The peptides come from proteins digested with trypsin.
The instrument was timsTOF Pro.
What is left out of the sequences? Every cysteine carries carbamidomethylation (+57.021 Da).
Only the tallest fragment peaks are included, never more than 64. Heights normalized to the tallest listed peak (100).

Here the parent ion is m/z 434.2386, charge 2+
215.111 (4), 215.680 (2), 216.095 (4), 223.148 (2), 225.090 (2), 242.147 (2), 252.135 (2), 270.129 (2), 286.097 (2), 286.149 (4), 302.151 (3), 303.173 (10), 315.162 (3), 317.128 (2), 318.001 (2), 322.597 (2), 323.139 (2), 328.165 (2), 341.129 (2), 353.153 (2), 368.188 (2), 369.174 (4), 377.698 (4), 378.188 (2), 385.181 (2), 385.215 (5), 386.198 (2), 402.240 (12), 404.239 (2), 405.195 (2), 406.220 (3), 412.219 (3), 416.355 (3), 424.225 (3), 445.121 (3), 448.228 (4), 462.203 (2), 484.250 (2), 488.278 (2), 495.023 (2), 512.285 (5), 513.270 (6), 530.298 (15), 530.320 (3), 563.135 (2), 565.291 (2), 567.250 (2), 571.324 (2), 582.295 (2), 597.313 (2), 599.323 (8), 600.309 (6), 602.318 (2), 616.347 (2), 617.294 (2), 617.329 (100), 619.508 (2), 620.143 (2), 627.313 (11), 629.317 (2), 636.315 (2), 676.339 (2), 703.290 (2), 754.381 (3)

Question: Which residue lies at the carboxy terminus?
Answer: R (arginine).

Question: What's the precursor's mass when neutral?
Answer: The value is 866.463 Da, the product of (m/z − 1.00728) and 2.

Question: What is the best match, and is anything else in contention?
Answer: LHSQVAGR - secure, 99%

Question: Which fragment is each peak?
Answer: 303.173 is y3 | 402.240 is y4 | 530.298 is y5 | 617.329 is y6 | 754.381 is y7 | 377.698 is y7(2+) | 215.111 is y2-NH3 | 286.149 is y3-NH3 | 385.215 is y4-NH3 | 513.270 is y5-NH3 | 599.323 is y6-H2O | 448.228 is b4-H2O | 216.095 is internal SQ | 315.162 is internal SQV | 353.153 is internal HSQ | 386.198 is internal SQVA

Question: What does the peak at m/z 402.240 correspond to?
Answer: m/z 402.240: y4, the last 4 residues (VAGR), charge 1+.

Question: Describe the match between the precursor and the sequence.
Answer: The calculated m/z comes out at 434.2434, for an error of -11.1 ppm.